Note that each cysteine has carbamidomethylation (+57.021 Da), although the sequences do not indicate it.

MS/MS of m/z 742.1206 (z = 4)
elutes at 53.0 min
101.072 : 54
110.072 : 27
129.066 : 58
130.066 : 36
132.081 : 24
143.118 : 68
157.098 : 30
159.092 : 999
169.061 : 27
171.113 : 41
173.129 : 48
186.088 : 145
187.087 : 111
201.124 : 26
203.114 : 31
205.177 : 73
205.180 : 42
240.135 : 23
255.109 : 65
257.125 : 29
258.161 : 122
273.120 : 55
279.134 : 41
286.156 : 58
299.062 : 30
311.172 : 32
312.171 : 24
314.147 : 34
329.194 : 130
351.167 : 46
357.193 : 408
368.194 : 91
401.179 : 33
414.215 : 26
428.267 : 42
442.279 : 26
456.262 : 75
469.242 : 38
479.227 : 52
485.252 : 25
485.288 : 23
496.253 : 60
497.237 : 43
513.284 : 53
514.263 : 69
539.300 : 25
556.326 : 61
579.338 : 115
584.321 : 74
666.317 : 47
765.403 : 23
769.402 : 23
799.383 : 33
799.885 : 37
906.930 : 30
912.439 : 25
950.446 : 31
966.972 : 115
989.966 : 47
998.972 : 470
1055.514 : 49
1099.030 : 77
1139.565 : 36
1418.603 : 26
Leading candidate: GLWVGAGQSLPSSQAYSHGGLM[Oxidation]ADHLPGR
Posterior probability: 99%
Formula: C129H197N39O40S; Theoretical neutral mass: 2964.4301 Da; Intensity explained: 80%; Backbone bonds with an ion: 17 of 28; From protein: Transcription regulator protein BACH2 (BACH2, Q9BYV9); Position in protein: 465-493; Taxon: Homo sapiens; Neutral mass: 2964.453 Da; Order not shown by the fragments: G1-L2, G7-Q8, S13-Q14, A15-H18, G19-L21, A23-D24, P27-R29
Identified fragments: imm. Q (101.07); imm. H (110.07); GA internal (129.07); a2 (143.12); VG internal (157.10); imm. W (159.09); b2 (171.11); SL-28 internal (173.13); GQ internal (186.09); SL internal (201.12); GQS-18 internal (255.11); AGQ internal (257.13); WV-28 internal (258.16); GQS internal (273.12); WV internal (286.16); y3-17 (312.17); GAGQ internal (314.15); y3 (329.19); b3 (357.19); WVGA internal (414.22); a4 (428.27); y4 (442.28); b4 (456.26); a5 (485.29); b5 (513.28); a6 (556.33); y5 (579.34); b6 (584.32); y19^3 (666.32); y7 (765.40); b8 (769.40); y15^2 (799.38); y15^2+i (799.89); y17^2 (906.93); y8 (912.44); y18^2 (950.45); y19-64^2 (966.97); y19-18^2 (989.97); y19^2 (998.97); y20^2 (1055.51); y21^2 (1099.03); y11 (1139.57)

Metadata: This one is from Homo sapiens. Sample conditions: strain: U2OS; material: cells; method: Q Exactive HF; fraction: F3. The sample was digested using trypsin. Ions fragmented via HCD.